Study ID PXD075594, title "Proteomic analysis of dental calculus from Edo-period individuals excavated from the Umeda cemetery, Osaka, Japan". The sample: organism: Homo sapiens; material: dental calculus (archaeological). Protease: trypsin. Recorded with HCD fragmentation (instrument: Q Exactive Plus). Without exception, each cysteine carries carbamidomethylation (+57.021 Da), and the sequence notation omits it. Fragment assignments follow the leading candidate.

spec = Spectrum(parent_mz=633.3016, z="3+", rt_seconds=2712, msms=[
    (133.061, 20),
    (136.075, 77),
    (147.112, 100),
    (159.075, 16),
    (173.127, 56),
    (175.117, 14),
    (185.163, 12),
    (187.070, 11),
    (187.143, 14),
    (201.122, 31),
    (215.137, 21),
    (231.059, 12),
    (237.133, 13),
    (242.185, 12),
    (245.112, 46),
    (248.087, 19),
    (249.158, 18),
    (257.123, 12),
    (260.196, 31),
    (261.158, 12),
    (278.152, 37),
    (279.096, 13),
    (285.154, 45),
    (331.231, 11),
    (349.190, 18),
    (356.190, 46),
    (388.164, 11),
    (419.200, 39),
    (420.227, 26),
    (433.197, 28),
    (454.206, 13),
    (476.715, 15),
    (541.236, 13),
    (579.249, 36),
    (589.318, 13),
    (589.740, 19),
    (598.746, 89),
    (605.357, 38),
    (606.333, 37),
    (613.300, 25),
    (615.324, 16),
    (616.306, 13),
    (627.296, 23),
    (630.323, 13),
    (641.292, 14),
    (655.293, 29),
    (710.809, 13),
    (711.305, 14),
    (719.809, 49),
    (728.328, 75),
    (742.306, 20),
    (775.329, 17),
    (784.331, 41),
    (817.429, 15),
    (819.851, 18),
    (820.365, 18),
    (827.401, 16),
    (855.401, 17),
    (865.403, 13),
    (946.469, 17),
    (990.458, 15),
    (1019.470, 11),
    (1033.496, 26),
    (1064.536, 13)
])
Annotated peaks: [(147.11, "y1"), (260.20, "y2"), (331.23, "y3"), (589.32, "y5"), (817.43, "y7"), (946.47, "y8"), (1033.50, "y9"), (613.30, "b6"), (728.33, "b7"), (433.20, "b8++"), (476.72, "b9++"), (541.24, "b10++"), (598.75, "b11++"), (655.29, "b12++"), (719.81, "b13++"), (784.33, "b14++"), (819.85, "b15++"), (242.19, "y2-H2O"), (711.31, "b7-NH3"), (589.74, "b11-H2O++"), (710.81, "b13-H2O++"), (775.33, "b14-H2O++"), (627.30, "precursor-H2O+++")]
Proposed peptides:
- GRQAAEDHSEDIEEALK, 0.99
Modified residues: none
Formula: C77H124N24O32
Theoretical neutral mass: 1896.8813 Da
Error: +0.9 ppm
Bond coverage: 11 of 16
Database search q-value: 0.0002
Measured neutral mass: 1896.883 Da
Residues the ladder does not order: G1-E6